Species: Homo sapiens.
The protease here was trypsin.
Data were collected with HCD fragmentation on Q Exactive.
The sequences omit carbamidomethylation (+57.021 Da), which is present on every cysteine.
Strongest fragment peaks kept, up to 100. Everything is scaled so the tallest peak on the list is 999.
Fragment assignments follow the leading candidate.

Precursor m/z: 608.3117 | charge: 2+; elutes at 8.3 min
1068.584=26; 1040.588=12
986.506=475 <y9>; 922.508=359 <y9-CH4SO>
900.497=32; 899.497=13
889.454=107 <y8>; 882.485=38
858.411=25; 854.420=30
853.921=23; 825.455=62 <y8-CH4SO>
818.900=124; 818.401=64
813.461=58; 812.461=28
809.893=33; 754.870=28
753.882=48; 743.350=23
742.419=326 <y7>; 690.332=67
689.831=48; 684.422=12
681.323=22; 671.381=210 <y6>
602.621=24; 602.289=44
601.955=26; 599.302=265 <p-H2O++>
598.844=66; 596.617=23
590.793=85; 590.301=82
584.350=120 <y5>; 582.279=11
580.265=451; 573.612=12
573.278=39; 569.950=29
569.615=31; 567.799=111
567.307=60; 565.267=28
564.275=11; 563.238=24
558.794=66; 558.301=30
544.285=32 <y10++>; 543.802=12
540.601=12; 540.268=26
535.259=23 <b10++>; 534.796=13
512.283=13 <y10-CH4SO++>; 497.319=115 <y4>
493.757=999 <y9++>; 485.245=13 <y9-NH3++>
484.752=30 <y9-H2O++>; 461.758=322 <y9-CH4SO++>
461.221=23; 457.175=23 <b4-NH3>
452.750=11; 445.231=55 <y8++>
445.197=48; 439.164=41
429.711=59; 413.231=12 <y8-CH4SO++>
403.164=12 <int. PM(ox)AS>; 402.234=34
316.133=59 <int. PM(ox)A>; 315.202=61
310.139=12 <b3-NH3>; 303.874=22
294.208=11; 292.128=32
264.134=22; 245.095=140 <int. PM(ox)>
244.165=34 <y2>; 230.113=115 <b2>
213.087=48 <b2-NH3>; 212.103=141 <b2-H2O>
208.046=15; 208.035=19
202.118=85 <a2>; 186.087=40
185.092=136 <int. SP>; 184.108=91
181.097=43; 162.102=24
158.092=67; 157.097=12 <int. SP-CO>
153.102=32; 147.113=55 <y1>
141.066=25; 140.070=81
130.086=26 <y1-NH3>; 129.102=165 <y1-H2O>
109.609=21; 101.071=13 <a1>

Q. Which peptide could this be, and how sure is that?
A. QTPM(ox)ASSPRPK
Certainty: 99%
Probably mixed in: ARVEKVESPAK (2+), giving y3 315.20, y4 402.23, b7 812.46, b8 899.50